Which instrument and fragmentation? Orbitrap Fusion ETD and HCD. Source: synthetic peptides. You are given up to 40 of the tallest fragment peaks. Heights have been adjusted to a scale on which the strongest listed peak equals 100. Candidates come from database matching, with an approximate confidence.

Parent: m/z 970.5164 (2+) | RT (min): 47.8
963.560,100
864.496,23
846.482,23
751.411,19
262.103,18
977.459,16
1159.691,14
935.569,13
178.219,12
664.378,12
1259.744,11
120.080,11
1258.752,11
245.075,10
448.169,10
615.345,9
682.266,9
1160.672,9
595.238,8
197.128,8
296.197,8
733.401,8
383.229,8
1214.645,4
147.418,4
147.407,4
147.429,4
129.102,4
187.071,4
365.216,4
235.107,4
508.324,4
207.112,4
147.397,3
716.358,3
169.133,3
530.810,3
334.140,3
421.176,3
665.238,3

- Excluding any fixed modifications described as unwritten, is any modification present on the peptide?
  No, there is none to report.

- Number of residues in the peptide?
  Peptide length = 19 residues.

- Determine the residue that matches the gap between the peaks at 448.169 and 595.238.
  The gap is 147.069, which matches phenylalanine (F), residue mass 147.068.

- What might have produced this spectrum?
  - IALTHGASLVPVVSFGENE [fairly high, 90%]

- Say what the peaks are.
  120.08 = imm. F, 169.13 = internal VP-CO, 187.07 = internal GE, 197.13 = internal VP, 207.11 = internal SF-CO, 235.11 = internal SF, 245.08 = y2-NH3, 262.10 = y2, 296.20 = internal VPV, 334.14 = internal FGE, 383.23 = internal PVVS, 421.18 = internal SFGE, 448.17 = y4, 530.81 = b11^2, 595.24 = y5, 664.38 = b7, 665.24 = y6-NH3, 682.27 = y6, 733.40 = b8-H2O, 751.41 = b8, 846.48 = b9-H2O, 864.50 = b9, 935.57 = a10, 963.56 = b10, 977.46 = y9, 1159.69 = b12, 1258.75 = b13, 1259.74 = b13 13C

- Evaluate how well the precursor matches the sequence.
  Compared with the calculated m/z (970.5098), the error amounts to +6.8 ppm.

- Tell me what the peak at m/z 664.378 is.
  The identity of the m/z 664.378 peak is b7: the first 7 residues (IALTHGA), charge 1+.